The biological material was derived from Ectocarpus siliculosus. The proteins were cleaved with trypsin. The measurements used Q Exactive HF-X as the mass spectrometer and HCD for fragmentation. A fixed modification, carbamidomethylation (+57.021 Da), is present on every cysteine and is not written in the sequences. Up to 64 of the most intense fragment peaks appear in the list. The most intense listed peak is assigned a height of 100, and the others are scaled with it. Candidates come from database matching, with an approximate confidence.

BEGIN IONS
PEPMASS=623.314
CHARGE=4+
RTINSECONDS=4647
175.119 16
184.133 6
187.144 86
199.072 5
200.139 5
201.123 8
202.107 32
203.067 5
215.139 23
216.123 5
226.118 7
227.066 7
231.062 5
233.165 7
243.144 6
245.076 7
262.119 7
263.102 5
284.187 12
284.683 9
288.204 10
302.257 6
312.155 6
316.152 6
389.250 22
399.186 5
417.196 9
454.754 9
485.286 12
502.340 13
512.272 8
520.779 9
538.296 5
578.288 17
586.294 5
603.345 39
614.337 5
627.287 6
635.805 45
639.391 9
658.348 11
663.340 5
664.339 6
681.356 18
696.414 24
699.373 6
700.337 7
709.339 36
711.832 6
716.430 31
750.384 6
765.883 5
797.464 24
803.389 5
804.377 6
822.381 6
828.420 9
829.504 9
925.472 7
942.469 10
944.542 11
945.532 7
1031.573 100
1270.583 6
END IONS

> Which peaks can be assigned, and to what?
175.119 -> y_1, 227.066 -> b_2-H2O, 245.076 -> b_2, 288.204 -> y_2, 389.250 -> y_3, 454.754 -> y_8-NH3^2+, 502.340 -> y_4, 512.272 -> y_9-NH3^2+, 520.779 -> y_9^2+, 578.288 -> y_10^2+, 627.287 -> y_11-NH3^2+, 635.805 -> y_11^2+, 639.391 -> y_5, 681.356 -> b_6-H2O, 696.414 -> y_6, 699.373 -> b_6, 700.337 -> y_12-H2O^2+, 709.339 -> y_12^2+, 765.883 -> y_13^2+, 797.464 -> y_7, 828.420 -> b_7-H2O, 942.469 -> b_8-H2O

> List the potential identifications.
EDINKVFNLFDDDQTGHITLR 99%
Probably co-isolated: TISDLISVELR [z=2] - 215.139 -> b_2, 417.196 -> b_4, 603.345 -> y_5, 716.430 -> y_6, 944.542 -> y_8, 1031.573 -> y_9